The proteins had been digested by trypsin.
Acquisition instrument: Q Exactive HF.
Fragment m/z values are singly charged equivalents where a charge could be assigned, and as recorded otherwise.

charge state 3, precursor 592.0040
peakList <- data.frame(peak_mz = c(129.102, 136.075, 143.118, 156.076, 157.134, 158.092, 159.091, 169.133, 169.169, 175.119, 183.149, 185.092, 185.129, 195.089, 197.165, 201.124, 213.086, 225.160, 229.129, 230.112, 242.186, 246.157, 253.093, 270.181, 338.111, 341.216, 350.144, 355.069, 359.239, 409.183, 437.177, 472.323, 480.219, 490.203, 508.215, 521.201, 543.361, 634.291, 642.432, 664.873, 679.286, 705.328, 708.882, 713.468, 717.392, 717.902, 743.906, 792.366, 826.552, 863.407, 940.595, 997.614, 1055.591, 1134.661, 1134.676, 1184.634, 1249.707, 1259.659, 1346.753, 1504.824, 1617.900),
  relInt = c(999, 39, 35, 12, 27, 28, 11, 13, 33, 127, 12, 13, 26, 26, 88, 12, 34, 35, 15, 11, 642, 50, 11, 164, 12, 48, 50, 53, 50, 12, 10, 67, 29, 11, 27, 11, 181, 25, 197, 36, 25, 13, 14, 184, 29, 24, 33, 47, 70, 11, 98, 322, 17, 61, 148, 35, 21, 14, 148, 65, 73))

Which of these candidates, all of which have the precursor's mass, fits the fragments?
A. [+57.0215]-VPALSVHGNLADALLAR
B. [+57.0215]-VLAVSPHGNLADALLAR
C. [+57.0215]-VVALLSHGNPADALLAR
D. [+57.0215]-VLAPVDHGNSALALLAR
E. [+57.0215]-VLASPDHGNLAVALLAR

[+57.0215]-VLASPDHGNLAVALLAR (E).

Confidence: 0.90
Fragment assignments:
175.119  y1 +R
246.157  y2 +A
359.239  y3 +L
472.323  y4 +L
543.361  y5 +A
642.432  y6 +V
713.468  y7 +A
826.552  y8 +L
940.595  y9 +N
997.614  y10 +G
1134.676  y11 +H
1249.707  y12 +D
1346.753  y13 +P
717.392  y14++ +S
1504.824  y15 +A
1617.900  y16 +L
270.181  b2 +[+57.0215]-VL
341.216  b3 +A
158.092  y1-NH3
229.129  y2-NH3
664.873  y13-H2O++
708.882  y14-NH3++
743.906  y15-H2O++
129.102  a1
242.186  a2
157.134  internal LA-CO
185.092  internal SP
185.129  internal LA
195.089  internal HG
213.086  internal PD
253.093  internal DH
350.144  internal PDH
437.177  internal SPDH
634.291  internal PDHGNL